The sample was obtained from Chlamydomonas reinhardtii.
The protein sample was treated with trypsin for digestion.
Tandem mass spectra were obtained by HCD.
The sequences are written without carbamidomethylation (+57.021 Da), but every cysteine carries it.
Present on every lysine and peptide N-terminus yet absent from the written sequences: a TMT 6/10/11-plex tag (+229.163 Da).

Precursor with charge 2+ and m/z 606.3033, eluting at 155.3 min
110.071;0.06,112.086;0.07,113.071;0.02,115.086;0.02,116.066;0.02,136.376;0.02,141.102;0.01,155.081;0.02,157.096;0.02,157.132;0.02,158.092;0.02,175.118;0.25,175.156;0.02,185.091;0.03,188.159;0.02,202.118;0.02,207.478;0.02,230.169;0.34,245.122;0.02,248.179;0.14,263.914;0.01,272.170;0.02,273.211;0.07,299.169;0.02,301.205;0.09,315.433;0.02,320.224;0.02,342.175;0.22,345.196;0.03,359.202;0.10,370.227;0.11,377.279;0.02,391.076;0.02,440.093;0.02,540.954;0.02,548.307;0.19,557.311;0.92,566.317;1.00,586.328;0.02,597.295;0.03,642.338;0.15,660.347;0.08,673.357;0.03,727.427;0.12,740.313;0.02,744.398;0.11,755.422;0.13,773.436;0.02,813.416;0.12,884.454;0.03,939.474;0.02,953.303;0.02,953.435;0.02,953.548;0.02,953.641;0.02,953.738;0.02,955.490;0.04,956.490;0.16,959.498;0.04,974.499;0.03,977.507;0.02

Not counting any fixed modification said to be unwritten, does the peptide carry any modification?
Yes, report phosphorylation on S2.

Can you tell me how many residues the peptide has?
10 residues.

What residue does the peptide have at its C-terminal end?
Arginine [R].

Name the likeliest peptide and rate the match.
1. AS[+79.9663]ASGGIPSR (confident, 99%)

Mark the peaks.
557.311: prec-H3PO4^2+
230.169: tag ion
175.118: y1
342.175: y3-NH3
642.338: b6-H3PO4
755.422: b7-H3PO4
813.416: y9-H3PO4
370.227: b2-H3PO4
744.398: y8
359.202: y3
301.205: b1
112.086: Imm-R-NH3
273.211: a1
185.091: internal PS
597.295: prec-H2O^2+
673.357: y7
740.313: b6
157.096: internal PS-CO
245.122: y2-NH3
158.092: y1-NH3
586.328: y6

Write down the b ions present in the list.
b1 and b6.

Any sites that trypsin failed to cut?
None present.

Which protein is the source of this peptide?
EF-hand domain-containing protein (CHLRE_12g538850v5, A0A2K3D5B9), residues 1119 to 1128.